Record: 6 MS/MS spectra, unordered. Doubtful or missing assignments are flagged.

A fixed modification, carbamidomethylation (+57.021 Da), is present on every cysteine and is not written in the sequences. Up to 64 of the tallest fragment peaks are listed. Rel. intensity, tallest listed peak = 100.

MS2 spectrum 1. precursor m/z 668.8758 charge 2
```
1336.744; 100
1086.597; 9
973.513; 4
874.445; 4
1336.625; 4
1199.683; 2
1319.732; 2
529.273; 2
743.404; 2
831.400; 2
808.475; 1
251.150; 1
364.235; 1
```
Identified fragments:
- 529.273: y5
- 743.404: y6
- 874.445: y7
- 973.513: y8
- 1086.597: y9
- 1199.683: y10
- 251.150: b2
- 364.235: b3
- 808.475: b6
- 1336.744: precursor
Rank 1: HLLVMK(hib)GAPER (90%)
Explained intensity: 94%
Bonds covered: 6 of 10

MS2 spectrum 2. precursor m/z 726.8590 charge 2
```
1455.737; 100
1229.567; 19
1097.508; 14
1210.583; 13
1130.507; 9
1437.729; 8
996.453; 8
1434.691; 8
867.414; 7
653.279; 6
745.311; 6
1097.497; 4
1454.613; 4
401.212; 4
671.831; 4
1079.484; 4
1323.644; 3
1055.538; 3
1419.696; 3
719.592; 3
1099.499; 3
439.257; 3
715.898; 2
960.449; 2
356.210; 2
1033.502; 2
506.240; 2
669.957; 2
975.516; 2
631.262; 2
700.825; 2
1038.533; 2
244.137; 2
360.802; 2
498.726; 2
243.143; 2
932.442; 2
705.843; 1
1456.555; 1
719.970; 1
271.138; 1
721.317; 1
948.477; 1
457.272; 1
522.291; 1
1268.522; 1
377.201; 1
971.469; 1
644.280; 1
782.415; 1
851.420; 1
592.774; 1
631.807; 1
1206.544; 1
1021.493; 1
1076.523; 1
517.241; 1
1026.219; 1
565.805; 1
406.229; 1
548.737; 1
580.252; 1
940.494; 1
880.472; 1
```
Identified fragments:
- 377.201: y3
- 506.240: y4
- 653.279: y5
- 867.414: y6
- 996.453: y7
- 498.726: y7++
- 1097.508: y8
- 1210.583: y9
- 457.272: b4
- 1076.523: b8
- 1033.502: y8-CH4SO
- 1079.484: y8-H2O
- 439.257: b4-H2O
- 782.415: b6-H2O
Rank 1: ELITEK(hib)M(ox)EETK (90%)
Explained intensity: 22%
Bonds covered: 7 of 10
Species: Mus musculus

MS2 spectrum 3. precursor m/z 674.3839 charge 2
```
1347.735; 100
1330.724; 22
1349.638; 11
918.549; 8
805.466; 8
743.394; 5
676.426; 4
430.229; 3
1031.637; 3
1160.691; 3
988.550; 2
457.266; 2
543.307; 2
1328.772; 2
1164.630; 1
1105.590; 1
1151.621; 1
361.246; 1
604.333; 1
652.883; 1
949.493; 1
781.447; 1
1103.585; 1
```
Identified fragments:
- 361.246: y2
- 676.426: y5
- 805.466: y6
- 918.549: y7
- 1031.637: y8
- 430.229: b4
- 543.307: b5
Rank 1: STQLLELTTK(hib)K (80%); STQLLELTTKK(hib) (10%)
These differ only in where the modification sits.

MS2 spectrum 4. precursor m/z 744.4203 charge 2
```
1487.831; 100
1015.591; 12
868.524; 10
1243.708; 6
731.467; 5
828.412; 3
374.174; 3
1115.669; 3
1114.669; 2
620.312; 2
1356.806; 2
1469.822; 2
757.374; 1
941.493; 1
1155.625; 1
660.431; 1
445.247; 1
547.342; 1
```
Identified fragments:
- 547.342: y4
- 660.431: y5
- 731.467: y6
- 868.524: y7
- 1015.591: y8
- 1114.669: y9
- 1243.708: y10
- 1356.806: y11
- 374.174: b3
- 620.312: b5
- 757.374: b6
- 828.412: b7
- 941.493: b8
- 1155.625: b9
- 1487.831: precursor
- 1115.669: y9 iso1
Rank 1: MLEVFHAIK(hib)SVK (90%)
Explained intensity: 98%
Bonds covered: 9 of 11
Species: Mus musculus

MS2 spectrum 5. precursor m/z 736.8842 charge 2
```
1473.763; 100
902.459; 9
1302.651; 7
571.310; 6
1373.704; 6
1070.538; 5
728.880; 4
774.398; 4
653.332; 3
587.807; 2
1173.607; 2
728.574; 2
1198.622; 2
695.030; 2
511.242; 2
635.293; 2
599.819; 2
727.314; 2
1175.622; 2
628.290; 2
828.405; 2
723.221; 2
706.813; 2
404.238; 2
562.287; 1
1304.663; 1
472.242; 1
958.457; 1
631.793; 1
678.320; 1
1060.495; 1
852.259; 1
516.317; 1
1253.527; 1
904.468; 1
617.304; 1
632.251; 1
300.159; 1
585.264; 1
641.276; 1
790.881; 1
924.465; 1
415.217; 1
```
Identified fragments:
- 516.317: y4
- 774.398: y6
- 902.459: y7
- 1173.607: y9
- 1302.651: y10
- 1373.704: y11
- 300.159: b3
- 571.310: b5
- 828.405: b7
- 1070.538: b9
- 472.242: K(hib)QE internal
Rank 1: VAEGK(hib)QEEIQQK (90%)
Explained intensity: 23%
Bonds covered: 8 of 11
Species: Mus musculus

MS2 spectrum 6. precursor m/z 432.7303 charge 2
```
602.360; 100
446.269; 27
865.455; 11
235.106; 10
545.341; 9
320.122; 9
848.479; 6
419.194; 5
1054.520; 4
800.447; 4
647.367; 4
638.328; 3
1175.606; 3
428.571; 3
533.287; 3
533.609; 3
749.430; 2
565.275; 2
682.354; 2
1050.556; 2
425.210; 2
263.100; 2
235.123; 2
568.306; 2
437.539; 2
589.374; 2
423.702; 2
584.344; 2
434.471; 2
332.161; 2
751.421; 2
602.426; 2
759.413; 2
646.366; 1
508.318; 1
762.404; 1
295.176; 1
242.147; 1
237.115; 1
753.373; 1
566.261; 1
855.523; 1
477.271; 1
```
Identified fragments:
- 446.269: y3
- 545.341: y4
- 602.360: y5
- 749.430: y6
- 263.100: b2
- 320.122: b3
- 419.194: b4
- 235.106: a2
Rank 1: DFGVGK(hib)R (90%)
Explained intensity: 66%
Bonds covered: 4 of 6

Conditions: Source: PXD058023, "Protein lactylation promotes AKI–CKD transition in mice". The sample analysed here came from Mus musculus. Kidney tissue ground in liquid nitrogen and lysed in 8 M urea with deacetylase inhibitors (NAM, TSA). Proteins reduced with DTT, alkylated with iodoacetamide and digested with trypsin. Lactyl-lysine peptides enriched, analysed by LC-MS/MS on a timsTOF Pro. Digestion was done with trypsin. Spectra were acquired on timsTOF Pro. Where isotope peaks gave a fragment's charge, it was converted to its singly charged m/z.